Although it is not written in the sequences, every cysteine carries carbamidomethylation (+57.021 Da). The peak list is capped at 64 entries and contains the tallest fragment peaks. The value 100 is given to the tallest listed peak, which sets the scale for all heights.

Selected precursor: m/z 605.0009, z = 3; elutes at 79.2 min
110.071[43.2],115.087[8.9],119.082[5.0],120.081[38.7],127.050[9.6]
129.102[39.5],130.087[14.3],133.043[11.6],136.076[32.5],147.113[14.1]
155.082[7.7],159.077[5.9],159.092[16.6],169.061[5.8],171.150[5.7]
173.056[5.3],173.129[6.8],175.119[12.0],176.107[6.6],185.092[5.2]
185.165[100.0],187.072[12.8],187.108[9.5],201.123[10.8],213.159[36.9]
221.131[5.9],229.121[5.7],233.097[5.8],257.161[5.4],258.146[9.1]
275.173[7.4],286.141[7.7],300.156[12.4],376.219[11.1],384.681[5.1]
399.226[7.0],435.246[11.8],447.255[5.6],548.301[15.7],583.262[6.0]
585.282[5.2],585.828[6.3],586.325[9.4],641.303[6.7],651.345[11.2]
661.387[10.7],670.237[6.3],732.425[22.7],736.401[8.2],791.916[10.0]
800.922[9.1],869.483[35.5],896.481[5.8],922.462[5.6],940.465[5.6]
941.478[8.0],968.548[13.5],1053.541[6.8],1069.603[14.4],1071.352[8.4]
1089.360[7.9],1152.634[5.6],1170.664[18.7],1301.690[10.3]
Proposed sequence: IVEGLMTTVHAITATQK - near certain, 99%
Modifications: none | Molecular formula: C79H137N21O25S | Calculated monoisotopic mass: 1811.9815 Da | Precursor error: -0.4 ppm | Protein: Glyceraldehyde-3-phosphate dehydrogenase (GAPDH, P04406) | Taxon: Homo sapiens | Peptide ends: one end was not made by the enzyme
Fragment annotation:
110.071[43.2] Imm-H,115.087[8.9] ?,119.082[5.0] ?,120.081[38.7] ?,127.050[9.6] ?
129.102[39.5] y1-H2O,130.087[14.3] y1-NH3,133.043[11.6] ?,136.076[32.5] ?,147.113[14.1] y1
155.082[7.7] ?,159.077[5.9] int. EG-CO,159.092[16.6] ?,169.061[5.8] int. EG-H2O,171.150[5.7] ?
173.056[5.3] ?,173.129[6.8] int. TV-CO,175.119[12.0] ?,176.107[6.6] ?,185.092[5.2] ?
185.165[100.0] a2,187.072[12.8] int. EG,187.108[9.5] ?,201.123[10.8] int. TV,213.159[36.9] b2
221.131[5.9] ?,229.121[5.7] ?,233.097[5.8] int. MT,257.161[5.4] y2-H2O,258.146[9.1] y2-NH3
275.173[7.4] y2,286.141[7.7] int. VEG,300.156[12.4] int. EGL,376.219[11.1] y3,384.681[5.1] ?
399.226[7.0] b4,435.246[11.8] y8++,447.255[5.6] y4,548.301[15.7] y5,583.262[6.0] ?
585.282[5.2] ?,585.828[6.3] y11++,586.325[9.4] ?,641.303[6.7] ?,651.345[11.2] y12++
661.387[10.7] y6,670.237[6.3] ?,732.425[22.7] y7,736.401[8.2] y14++,791.916[10.0] y15-H2O++
800.922[9.1] y15++,869.483[35.5] y8,896.481[5.8] ?,922.462[5.6] ?,940.465[5.6] ?
941.478[8.0] ?,968.548[13.5] y9,1053.541[6.8] ?,1069.603[14.4] y10,1071.352[8.4] ?
1089.360[7.9] ?,1152.634[5.6] y11-H2O,1170.664[18.7] ?,1301.690[10.3] y12

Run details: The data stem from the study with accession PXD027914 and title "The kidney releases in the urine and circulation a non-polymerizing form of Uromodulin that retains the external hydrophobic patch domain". organism=Homo sapiens. Sample details: material: urine; method: Orbitrap Exploris 480, FAIMS 3 compensation voltages, 180 min gradient. Digest: trypsin. The spectra were recorded with HCD fragmentation.